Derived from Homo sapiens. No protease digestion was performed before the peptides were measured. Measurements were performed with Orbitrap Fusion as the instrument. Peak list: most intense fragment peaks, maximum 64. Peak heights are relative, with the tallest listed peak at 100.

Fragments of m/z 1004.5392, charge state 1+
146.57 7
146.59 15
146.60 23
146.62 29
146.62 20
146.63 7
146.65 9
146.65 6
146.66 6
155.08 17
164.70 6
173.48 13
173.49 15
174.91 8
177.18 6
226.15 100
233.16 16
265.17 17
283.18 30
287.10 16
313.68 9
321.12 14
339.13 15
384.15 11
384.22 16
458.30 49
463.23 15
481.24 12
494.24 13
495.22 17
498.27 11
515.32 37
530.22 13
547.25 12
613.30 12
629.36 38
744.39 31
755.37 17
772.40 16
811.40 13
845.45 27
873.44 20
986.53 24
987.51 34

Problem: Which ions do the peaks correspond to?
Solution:
458.30	y4
515.32	y5
629.36	y6
744.39	y7
547.25	b5
772.40	b7
873.44	b8
530.22	b5-NH3
755.37	b7-NH3
233.16	a2
845.45	a8
986.53	p-H2O
987.51	p-NH3
283.18	GPK internal
287.10	DNG internal
384.15	DNGP internal
384.22	GPKT internal

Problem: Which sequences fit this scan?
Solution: FLDNGPKTI, almost certain